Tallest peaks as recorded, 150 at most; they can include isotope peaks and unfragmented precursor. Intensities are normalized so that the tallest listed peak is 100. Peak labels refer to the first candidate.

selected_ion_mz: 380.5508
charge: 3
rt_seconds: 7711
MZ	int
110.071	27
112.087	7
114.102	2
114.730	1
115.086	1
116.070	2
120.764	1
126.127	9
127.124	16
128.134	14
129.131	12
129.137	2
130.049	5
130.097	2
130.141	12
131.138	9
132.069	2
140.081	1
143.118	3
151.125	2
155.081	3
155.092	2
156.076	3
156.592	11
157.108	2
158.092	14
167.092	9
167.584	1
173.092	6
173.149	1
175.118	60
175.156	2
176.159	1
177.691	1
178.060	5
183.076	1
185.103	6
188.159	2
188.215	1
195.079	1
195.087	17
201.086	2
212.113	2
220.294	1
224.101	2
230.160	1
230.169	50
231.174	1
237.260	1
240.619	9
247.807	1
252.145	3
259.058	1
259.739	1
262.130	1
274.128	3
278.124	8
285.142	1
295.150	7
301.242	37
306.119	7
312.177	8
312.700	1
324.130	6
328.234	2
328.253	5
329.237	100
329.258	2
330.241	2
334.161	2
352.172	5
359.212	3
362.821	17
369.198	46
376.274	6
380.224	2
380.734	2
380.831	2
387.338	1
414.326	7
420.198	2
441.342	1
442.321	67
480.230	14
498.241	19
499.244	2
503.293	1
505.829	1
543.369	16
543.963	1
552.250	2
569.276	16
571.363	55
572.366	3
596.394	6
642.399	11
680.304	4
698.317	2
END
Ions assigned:
mz,ion
175.118,y_1
312.177,y_2
156.592,y_2^2
369.198,y_3
185.103,y_3^2
498.241,y_4
569.276,y_5
285.142,y_5^2
698.317,y_6
329.237,b_1
442.321,b_2
571.363,b_3
642.399,b_4
157.108,y_1-H2O
158.092,y_1-NH3
295.150,y_2-NH3
352.172,y_3-NH3
480.230,y_4-H2O
240.619,y_4-H2O^2
552.250,y_5-NH3
680.304,y_6-H2O
301.242,a_1
414.326,a_2
543.369,a_3
167.092,internal GH-CO
173.092,internal EA-CO
183.076,internal EA-H2O
195.087,internal GH
201.086,internal EA
306.119,internal EGH-H2O
324.130,internal EGH
110.071,immonium H
112.087,immonium R-NH3
230.169,cleaved tag
126.127,reporter
127.124,reporter
128.134,reporter
129.131,reporter
129.137,reporter
130.141,reporter
131.138,reporter
231.174,cleaved tag isotope
330.241,b_1 isotope
499.244,y_4 isotope
572.366,b_3 isotope
Sequence: (tmt)-VLEAEGHR
How sure: firm
Could also be: none close
Calculated mass: 1138.6298 Da; Error: +0.7 ppm; Intensity explained: 85%; Bond coverage: 7 of 7; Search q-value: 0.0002; Protein: Uncharacterized protein (CHLRE_06g272350v5, A0A2K3DNE6); Position in protein: 510-517; Protein's organism: Chlamydomonas reinhardtii; Observed mass: 1138.631 Da

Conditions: The sample comes from Chlamydomonas reinhardtii. Sample conditions: method: TMT 6-plex, Q Exactive Plus. Proteolysis was carried out with trypsin. Peptide fragmentation: HCD.